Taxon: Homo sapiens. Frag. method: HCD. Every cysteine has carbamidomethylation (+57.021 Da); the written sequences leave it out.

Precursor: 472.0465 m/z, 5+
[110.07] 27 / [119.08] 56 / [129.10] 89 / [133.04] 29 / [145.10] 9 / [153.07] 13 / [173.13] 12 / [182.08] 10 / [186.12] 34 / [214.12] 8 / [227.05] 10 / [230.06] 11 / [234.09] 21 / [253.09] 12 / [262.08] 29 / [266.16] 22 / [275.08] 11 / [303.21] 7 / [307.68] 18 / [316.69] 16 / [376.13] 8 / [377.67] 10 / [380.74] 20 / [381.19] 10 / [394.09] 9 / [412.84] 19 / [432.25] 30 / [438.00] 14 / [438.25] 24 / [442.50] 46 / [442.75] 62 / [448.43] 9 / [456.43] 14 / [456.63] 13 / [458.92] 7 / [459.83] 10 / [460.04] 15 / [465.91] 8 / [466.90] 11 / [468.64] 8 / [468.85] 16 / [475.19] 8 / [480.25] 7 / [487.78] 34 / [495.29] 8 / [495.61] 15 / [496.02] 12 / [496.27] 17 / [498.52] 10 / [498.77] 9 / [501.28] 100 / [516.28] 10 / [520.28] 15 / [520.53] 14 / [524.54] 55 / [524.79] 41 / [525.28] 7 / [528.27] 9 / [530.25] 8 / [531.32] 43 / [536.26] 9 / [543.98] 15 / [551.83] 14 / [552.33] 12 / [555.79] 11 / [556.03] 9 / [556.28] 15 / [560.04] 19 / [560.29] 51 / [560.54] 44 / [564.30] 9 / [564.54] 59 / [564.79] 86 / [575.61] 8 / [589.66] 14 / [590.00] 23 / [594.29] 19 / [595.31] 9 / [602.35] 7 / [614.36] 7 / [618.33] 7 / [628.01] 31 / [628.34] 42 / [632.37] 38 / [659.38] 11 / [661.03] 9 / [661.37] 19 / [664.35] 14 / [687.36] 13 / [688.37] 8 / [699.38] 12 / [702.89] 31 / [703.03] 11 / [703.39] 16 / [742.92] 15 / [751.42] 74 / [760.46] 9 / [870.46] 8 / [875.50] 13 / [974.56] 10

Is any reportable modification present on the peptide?
Modifications to report: none.

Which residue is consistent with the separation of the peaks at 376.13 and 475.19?
The difference is 99.06, which corresponds to valine (V), residue mass 99.07.

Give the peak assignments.
303.21: y2, 432.25: y3, 531.32: y4, 266.16: y4^2+, 632.37: y5, 316.69: y5^2+, 760.46: y6, 380.74: y6^2+, 875.50: y7, 438.25: y7^2+, 974.56: y8, 487.78: y8^2+, 551.83: y9^2+, 602.35: y10^2+, 659.38: y11^2+, 702.89: y12^2+, 751.42: y13^2+, 501.28: y13^3+, 543.98: y14^3+, 589.66: y15^3+, 628.01: y16^3+, 661.03: y17^3+, 262.08: b2, 376.13: b3, 475.19: b4, 575.61: b15^3+, 129.10: y1-H2O, 614.36: y5-H2O, 307.68: y5-H2O^2+, 742.92: y13-NH3^2+, 234.09: a2, 468.64: precursor-NH3^5+, 381.19: internal DHK, 480.25: internal VDHK, 110.07: Imm-H, 133.04: Imm-C(cam), 468.85: precursor-NH3^5+ 13C, 590.00: y15^3+ 13C, 628.34: y16^3+ 13C, 661.37: y17^3+ 13C

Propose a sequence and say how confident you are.
1) TCNVDHKPSNTKVDKTVERK (confident)

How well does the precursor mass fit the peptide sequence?
m/z calculated: 472.0466. Resulting error: -0.2 ppm.